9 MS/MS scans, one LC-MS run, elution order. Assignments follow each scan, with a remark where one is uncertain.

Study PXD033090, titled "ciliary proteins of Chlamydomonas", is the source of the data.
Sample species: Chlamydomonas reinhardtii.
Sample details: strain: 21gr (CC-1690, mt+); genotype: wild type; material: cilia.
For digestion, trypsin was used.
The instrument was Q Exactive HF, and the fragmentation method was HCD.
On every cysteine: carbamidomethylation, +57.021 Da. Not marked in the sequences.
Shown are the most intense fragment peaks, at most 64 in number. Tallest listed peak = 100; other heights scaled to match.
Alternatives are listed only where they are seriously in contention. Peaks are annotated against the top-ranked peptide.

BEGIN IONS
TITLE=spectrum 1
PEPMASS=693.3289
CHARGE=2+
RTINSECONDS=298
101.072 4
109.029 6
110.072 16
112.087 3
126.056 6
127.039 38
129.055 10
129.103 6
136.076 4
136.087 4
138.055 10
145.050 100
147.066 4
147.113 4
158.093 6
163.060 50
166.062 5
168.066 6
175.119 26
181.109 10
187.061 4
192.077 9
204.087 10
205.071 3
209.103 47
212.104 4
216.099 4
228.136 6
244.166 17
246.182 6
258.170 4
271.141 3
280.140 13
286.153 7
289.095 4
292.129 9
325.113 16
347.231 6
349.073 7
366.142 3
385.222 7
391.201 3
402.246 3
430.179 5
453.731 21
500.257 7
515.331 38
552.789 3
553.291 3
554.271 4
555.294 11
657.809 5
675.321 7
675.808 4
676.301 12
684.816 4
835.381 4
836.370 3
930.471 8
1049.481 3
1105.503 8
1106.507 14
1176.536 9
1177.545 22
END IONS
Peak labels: 110.072 -> H immonium, 112.087 -> R-17 immonium, 136.076 -> Y immonium, 158.093 -> y1-17, 175.119 -> y1, 181.109 -> a2, 209.103 -> b2, 271.141 -> internal GGGV, 280.140 -> b3, 500.257 -> y4, 1105.503 -> y11, 1106.507 -> y11 iso1, 1176.536 -> y12, 1177.545 -> y12 iso1
Peptide matches: {"AHAGGGVGYDTHSR isolated at M+1": 0.50}
Measured neutral mass: 1384.643 Da (M+1 peak)

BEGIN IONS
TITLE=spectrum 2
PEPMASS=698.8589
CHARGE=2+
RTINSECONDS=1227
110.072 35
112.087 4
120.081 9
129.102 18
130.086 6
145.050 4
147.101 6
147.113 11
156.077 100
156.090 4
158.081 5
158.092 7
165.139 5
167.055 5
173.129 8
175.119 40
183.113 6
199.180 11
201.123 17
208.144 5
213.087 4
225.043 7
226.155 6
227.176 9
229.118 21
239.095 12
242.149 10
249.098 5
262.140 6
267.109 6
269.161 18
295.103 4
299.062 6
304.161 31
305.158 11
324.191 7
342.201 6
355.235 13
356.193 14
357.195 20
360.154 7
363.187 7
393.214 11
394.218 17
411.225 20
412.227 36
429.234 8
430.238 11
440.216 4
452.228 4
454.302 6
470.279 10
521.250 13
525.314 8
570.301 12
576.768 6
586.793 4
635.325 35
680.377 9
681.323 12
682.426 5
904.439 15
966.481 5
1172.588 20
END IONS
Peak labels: 110.072 -> H immonium, 129.102 -> y1-18, 130.086 -> y1-17, 147.113 -> y1, 199.180 -> a2, 227.176 -> b2, 262.140 -> y2, 363.187 -> y3, 521.250 -> y10(2+), 576.768 -> y11-18(2+), 904.439 -> y9
Peptide matches: {"LLEHGADINATDK": 0.90}
Modifications: none
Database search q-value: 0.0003
Protein's organism: Chlamydomonas reinhardtii
Measured neutral mass: 1395.703 Da

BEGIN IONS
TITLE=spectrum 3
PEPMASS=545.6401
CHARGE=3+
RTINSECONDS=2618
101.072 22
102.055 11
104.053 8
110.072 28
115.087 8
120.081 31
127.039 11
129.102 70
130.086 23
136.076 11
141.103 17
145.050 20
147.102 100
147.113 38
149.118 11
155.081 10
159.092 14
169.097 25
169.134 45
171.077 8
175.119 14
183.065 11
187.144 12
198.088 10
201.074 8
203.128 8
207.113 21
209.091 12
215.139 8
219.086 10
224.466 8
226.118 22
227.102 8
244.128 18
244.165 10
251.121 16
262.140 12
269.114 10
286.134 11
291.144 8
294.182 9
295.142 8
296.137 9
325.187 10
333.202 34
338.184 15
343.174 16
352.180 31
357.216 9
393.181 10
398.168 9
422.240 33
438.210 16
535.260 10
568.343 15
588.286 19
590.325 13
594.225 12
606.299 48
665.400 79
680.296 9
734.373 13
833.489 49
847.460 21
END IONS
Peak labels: 101.072 -> Q immonium, 110.072 -> H immonium, 129.102 -> y1-18, 130.086 -> y1-17, 141.103 -> a2, 147.113 -> y1, 169.097 -> b2, 244.165 -> y2, 294.182 -> internal PVP, 295.142 -> b6-17(2+), 325.187 -> internal QPV, 333.202 -> y6(2+), 343.174 -> b7-18(2+), 352.180 -> b7(2+), 422.240 -> internal QPVP, 438.210 -> internal HATQ, 535.260 -> internal PHATQ, 568.343 -> y5, 588.286 -> b6-18, 606.299 -> b6, 665.400 -> y6, 833.489 -> y8
Peptide matches: {"APHATQPVPAPPVQPK": 0.99}
Modifications: none
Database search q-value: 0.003
Protein's organism: Chlamydomonas reinhardtii
Measured neutral mass: 1633.898 Da

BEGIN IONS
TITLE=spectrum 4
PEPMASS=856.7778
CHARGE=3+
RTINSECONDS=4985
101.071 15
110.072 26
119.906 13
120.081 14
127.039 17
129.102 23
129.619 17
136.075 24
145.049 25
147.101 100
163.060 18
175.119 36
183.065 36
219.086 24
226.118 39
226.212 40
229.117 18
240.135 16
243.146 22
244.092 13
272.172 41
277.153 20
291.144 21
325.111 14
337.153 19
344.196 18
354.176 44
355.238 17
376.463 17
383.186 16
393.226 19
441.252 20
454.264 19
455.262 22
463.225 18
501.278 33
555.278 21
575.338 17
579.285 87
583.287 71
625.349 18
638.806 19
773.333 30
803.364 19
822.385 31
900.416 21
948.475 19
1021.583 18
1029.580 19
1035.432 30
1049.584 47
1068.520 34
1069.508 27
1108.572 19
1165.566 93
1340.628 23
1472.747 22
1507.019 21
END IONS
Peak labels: 101.071 -> Q immonium, 136.075 -> Y immonium, 175.119 -> y1, 226.118 -> internal APG, 240.135 -> b3, 344.196 -> b7(2+), 354.176 -> internal PQQ, 441.252 -> b9(2+), 583.287 -> y11(2+), 638.806 -> y12-17(2+), 803.364 -> y7, 900.416 -> y8, 1049.584 -> b11, 1068.520 -> y10, 1165.566 -> y11
Peptide matches: {"AAPPRPPPPPAPQQPPAPGSSAYYR isolated at M+1": 0.85}
Modifications: none
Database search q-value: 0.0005
Protein's organism: Chlamydomonas reinhardtii
Measured neutral mass: 2567.312 Da (M+1 peak)

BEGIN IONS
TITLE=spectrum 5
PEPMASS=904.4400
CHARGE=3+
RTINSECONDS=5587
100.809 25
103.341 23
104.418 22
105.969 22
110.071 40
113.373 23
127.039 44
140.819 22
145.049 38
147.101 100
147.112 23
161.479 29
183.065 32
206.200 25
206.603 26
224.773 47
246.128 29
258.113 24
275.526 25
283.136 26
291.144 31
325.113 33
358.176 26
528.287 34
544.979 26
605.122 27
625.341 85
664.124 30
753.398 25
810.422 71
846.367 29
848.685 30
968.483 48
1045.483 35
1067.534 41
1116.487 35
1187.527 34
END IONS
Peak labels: 528.287 -> y6, 625.341 -> y7, 753.398 -> y9, 810.422 -> y10, 846.367 -> b8, 968.483 -> y12, 1045.483 -> b10, 1067.534 -> y25-18(2+), 1187.527 -> b12
Peptide matches: {"RMEAASAEAQAAQDAAAVSAGGAPPAGAGR isolated at M+1": 0.90}
Modifications: none
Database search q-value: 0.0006
Protein's organism: Chlamydomonas reinhardtii
Measured neutral mass: 2710.298 Da (M+1 peak)

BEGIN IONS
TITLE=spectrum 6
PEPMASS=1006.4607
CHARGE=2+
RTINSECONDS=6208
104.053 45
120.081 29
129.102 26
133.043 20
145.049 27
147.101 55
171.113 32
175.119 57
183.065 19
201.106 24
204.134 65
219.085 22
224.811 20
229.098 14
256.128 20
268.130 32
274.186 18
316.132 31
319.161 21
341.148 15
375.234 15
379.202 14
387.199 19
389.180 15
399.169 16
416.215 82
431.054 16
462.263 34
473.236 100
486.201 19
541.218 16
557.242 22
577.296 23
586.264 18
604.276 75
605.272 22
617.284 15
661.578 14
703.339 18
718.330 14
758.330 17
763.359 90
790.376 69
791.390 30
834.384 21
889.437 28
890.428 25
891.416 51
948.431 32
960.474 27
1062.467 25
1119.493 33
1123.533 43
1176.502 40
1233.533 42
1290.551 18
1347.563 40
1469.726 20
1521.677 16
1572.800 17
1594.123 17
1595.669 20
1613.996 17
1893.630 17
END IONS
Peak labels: 104.053 -> M immonium, 129.102 -> y1-18, 201.106 -> a2, 204.134 -> y2, 229.098 -> b2, 316.132 -> b3, 319.161 -> y3, 399.169 -> b4-18, 416.215 -> y4, 473.236 -> y5, 486.201 -> b5-18, 557.242 -> b6-18, 604.276 -> y6, 703.339 -> y7, 790.376 -> y8, 889.437 -> y9, 960.474 -> y10, 1123.533 -> y11, 1521.677 -> b15-18
Peptide matches: {"MPSTSADAQYAVSVMGPN(deam)GK": 0.99}
Modifications: deamidation on N18
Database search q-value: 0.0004
Measured neutral mass: 2010.907 Da

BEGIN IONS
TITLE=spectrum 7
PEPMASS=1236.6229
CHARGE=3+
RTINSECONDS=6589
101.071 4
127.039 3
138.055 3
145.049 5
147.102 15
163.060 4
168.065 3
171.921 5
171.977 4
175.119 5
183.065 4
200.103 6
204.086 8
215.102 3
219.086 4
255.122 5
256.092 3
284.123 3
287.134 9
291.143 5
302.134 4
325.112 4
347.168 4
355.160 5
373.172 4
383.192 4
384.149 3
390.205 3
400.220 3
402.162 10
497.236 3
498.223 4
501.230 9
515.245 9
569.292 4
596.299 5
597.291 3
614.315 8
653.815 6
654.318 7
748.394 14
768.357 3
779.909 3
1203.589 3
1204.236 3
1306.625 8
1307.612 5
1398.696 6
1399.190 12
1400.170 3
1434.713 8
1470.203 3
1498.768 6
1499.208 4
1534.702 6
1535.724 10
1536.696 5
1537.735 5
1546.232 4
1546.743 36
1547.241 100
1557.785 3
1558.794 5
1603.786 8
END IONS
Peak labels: 101.071 -> Q immonium, 175.119 -> y1, 200.103 -> internal GAA, 215.102 -> b2, 284.123 -> b3-18, 287.134 -> internal SAQ, 302.134 -> b3, 355.160 -> b4-18, 373.172 -> b4, 390.205 -> y3, 400.220 -> internal SAQL, 402.162 -> internal DSAQ, 501.230 -> b5, 596.299 -> b6-18, 597.291 -> b6-17, 614.315 -> b6, 653.815 -> y13(2+), 654.318 -> y13(2+) iso1, 748.394 -> y7, 1306.625 -> y13, 1398.696 -> y29(2+), 1399.190 -> y29(2+) iso1, 1534.702 -> y15, 1537.735 -> y33-18(2+), 1546.743 -> y33(2+), 1547.241 -> y33(2+) iso1
Peptide matches: {"VDSAQLPGAAGASN(deam)ARPPTAAGPIPMPASSTDSSALSQR isolated at M+2": 0.75, "VDSAQLPGAAGASNARPPTAAGPIPMPASSTDSSALSQR isolated at M+3": 0.15}
Protein's organism: Chlamydomonas reinhardtii
Measured neutral mass: 3706.847 Da (M+2 peak)

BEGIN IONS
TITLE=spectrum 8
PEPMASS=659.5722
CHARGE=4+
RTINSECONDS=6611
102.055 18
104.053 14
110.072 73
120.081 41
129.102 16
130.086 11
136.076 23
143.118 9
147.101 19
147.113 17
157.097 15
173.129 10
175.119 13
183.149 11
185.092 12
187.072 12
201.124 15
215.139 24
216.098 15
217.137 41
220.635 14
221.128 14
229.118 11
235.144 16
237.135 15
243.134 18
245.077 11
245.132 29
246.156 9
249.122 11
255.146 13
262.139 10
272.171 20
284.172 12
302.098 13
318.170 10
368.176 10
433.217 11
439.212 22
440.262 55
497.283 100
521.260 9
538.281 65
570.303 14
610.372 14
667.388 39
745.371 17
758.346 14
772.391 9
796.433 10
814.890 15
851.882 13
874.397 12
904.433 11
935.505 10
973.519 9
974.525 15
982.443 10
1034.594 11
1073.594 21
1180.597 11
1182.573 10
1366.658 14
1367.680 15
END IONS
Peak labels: 104.053 -> M immonium, 110.072 -> H immonium, 120.081 -> F immonium, 129.102 -> y1-18, 130.086 -> y1-17, 136.076 -> Y immonium, 147.113 -> y1, 237.135 -> b2, 284.172 -> y2, 318.170 -> b6(2+), 368.176 -> b3, 439.212 -> b4, 538.281 -> b5, 851.882 -> y14(2+), 982.443 -> y7
Peptide matches: {"VHMAVPLPSPDNGHTVFDYCLHK isolated at M+1": 0.90}
Modifications: only the fixed ones
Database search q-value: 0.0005
Protein's organism: Chlamydomonas reinhardtii
Measured neutral mass: 2634.260 Da (M+1 peak)

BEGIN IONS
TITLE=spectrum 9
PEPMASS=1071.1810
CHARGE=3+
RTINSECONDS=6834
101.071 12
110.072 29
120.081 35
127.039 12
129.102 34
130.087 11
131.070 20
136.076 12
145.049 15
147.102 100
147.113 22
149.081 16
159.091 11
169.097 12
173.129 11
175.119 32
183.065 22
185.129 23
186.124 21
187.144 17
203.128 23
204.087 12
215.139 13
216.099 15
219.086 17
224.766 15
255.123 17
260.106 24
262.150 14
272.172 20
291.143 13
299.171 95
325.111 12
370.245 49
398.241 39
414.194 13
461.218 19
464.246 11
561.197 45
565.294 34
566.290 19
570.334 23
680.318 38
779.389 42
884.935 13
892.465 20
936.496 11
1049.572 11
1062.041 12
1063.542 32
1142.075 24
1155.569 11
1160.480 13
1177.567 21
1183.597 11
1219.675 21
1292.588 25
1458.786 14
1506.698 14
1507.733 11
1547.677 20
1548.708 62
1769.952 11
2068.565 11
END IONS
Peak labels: 120.081 -> F immonium, 175.119 -> y1, 185.129 -> b2, 262.150 -> y2, 299.171 -> b3, 370.245 -> a4, 398.241 -> b4, 464.246 -> y4, 561.197 -> internal PCTSD, 565.294 -> y5, 680.318 -> y6, 779.389 -> y7, 892.465 -> y8, 1063.542 -> y10, 1177.567 -> y11, 1292.588 -> y12
Peptide matches: {"LANVPCTSDPVSTNTFTLDNGNIVDTTTSR isolated at M+1": 0.85}
Modifications: only the fixed ones
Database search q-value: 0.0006
Measured neutral mass: 3210.521 Da (M+1 peak)